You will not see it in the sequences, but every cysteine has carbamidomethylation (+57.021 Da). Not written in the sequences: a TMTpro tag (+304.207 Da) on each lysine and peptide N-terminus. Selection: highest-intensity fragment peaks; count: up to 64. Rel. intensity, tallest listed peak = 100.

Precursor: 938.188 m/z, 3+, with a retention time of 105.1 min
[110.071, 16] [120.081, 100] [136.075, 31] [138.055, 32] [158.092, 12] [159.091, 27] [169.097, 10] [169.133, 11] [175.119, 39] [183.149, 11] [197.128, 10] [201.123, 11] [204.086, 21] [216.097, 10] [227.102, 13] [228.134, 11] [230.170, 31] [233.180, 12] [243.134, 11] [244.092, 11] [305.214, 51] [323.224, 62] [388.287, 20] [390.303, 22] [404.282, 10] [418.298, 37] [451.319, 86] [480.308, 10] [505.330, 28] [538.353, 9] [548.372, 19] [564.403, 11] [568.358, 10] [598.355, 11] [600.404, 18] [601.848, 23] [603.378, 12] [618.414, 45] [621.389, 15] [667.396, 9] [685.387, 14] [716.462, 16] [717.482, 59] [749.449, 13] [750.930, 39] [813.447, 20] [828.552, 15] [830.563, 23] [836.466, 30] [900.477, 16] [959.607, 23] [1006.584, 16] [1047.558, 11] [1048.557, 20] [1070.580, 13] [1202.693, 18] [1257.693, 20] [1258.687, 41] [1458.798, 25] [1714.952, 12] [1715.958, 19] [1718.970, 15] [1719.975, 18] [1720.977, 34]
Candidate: SLLVLENELNAELGLSGASM(+15.99)K
Assignment confidence: 98%
Next best: none
Modifications: oxidation on M20
Explained intensity: 33%
Bonds covered: 12 of 20
Protein: Apolipoprotein B-100 (APOB, P04114)
Stretches of unproven order: S1-L2, N7-E8, L9-L13, G14-L15, G17-A18
Ions assigned:
[110.071, 16] [?] [120.081, 100] [?] [136.075, 31] [?] [138.055, 32] [?] [158.092, 12] [?] [159.091, 27] [?] [169.097, 10] [?] [169.133, 11] [?] [175.119, 39] [?] [183.149, 11] [?] [197.128, 10] [?] [201.123, 11] [?] [204.086, 21] [?] [216.097, 10] [internal SGA] [227.102, 13] [?] [228.134, 11] [?] [230.170, 31] [?] [233.180, 12] [?] [243.134, 11] [?] [244.092, 11] [?] [305.214, 51] [tag ion] [323.224, 62] [?] [388.287, 20] [?] [390.303, 22] [?] [404.282, 10] [?] [418.298, 37] [?] [451.319, 86] [y1] [480.308, 10] [?] [505.330, 28] [b2] [538.353, 9] [?] [548.372, 19] [?] [564.403, 11] [?] [568.358, 10] [?] [598.355, 11] [y2] [600.404, 18] [b3-18] [601.848, 23] [?] [603.378, 12] [?] [618.414, 45] [b3] [621.389, 15] [y3-64] [667.396, 9] [?] [685.387, 14] [y3] [716.462, 16] [?] [717.482, 59] [b4] [749.449, 13] [y5-64] [750.930, 39] [?] [813.447, 20] [y5] [828.552, 15] [?] [830.563, 23] [b5] [836.466, 30] [?] [900.477, 16] [y6] [959.607, 23] [b6] [1006.584, 16] [y8-64] [1047.558, 11] [?] [1048.557, 20] [?] [1070.580, 13] [y8] [1202.693, 18] [b8] [1257.693, 20] [?] [1258.687, 41] [?] [1458.798, 25] [?] [1714.952, 12] [?] [1715.958, 19] [?] [1718.970, 15] [?] [1719.975, 18] [?] [1720.977, 34] [?]

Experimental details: Sample origin: Homo sapiens. Proteins were subjected to digestion with trypsin. Precursors were fragmented using HCD; instrument: Orbitrap Exploris 480.